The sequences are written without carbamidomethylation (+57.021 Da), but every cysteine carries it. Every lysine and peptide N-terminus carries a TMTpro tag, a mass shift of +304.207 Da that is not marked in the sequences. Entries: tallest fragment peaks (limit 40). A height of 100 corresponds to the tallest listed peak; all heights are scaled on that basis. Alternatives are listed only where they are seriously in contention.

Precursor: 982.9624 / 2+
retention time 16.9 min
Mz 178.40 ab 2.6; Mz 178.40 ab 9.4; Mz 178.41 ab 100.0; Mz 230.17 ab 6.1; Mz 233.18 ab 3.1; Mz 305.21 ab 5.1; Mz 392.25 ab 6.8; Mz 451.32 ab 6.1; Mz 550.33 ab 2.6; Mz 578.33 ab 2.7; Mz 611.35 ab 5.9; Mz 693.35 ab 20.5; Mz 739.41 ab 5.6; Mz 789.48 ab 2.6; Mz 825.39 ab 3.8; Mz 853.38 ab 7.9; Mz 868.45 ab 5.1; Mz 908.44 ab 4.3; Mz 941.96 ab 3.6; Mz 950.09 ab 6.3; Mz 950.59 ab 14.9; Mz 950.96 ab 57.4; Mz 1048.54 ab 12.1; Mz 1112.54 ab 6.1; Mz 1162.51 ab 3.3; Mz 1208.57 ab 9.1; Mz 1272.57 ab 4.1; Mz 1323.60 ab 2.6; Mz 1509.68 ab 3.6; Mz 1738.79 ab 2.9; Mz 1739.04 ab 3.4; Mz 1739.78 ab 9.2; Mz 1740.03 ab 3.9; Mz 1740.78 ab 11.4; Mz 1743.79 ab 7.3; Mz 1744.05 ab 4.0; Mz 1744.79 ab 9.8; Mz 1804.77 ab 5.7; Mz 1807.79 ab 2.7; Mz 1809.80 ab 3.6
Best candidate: SWDCPM(+15.99)EQCK
Confidence: 98%
Chemical formula: C70[13C]14H131N17[15N]4O26S3
Error: +0.8 ppm
Intensity explained: 44%
Bond coverage: 8 of 9
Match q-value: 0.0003
Source protein: Lymphocyte function-associated antigen 3 (CD58, P19256)
Specificity: one end was not made by the enzyme
Identified fragments:
whole tag: 305.21
b1: 392.25
y1: 451.32
a2: 550.33
b2: 578.33
y2: 611.35
b3: 693.35
y3: 739.41
a4: 825.39
b4: 853.38
y4: 868.45
prec-CH4SO++: 950.96
y6-CH4SO: 1048.54
y6: 1112.54
b7-CH4SO: 1162.51
y7-CH4SO: 1208.57
y7: 1272.57
y8-CH4SO: 1323.60
y9-CH4SO: 1509.68

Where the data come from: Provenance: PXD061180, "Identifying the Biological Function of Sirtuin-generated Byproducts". Sample source (organism): Homo sapiens. Recorded for this sample: strain: HCT116; material: cell lysate; extract: soluble fraction after 48-58 °C heat gradient; multiplexed treatments: water control, O-acetyl-ADP-ribose, ADP-ribose, nicotinamide, NAD, AMP (1 mM each). The enzyme used for digestion was trypsin. Spectra were recorded on Orbitrap Fusion Lumos using HCD fragmentation.